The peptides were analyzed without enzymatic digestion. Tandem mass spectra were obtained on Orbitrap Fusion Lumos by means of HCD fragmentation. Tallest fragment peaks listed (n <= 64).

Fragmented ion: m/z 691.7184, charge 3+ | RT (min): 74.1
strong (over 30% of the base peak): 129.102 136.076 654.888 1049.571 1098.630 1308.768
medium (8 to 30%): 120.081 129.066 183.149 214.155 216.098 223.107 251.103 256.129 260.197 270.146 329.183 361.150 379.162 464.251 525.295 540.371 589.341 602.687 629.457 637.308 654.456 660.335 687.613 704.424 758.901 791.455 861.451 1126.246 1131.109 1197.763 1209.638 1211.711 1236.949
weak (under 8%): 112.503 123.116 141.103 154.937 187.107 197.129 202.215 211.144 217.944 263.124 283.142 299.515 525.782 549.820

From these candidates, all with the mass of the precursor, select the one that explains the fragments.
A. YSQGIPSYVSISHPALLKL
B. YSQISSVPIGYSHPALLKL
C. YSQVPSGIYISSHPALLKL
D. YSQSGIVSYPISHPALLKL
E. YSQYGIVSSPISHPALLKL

(B)
Compare the matched b and y ions: 4 for A, 11 for B, 4 for C, 4 for D and 4 for E.

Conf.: very strong, 99%
Ion assignments: [(654.888, "y12(2+)"), (1308.768, "y12"), (136.076, "Imm-Y"), (1098.630, "y10"), (260.197, "y2"), (361.150, "b3-H2O"), (379.162, "b3"), (654.456, "y6"), (216.098, "SQ internal"), (183.149, "PI-CO internal"), (791.455, "y15(2+)"), (223.107, "a2"), (1211.711, "y11"), (251.103, "b2"), (329.183, "SQI internal"), (540.371, "y5-NH3"), (704.424, "y13(2+)"), (549.820, "y10(2+)"), (197.129, "VP internal"), (211.144, "PI internal"), (187.107, "SV internal")]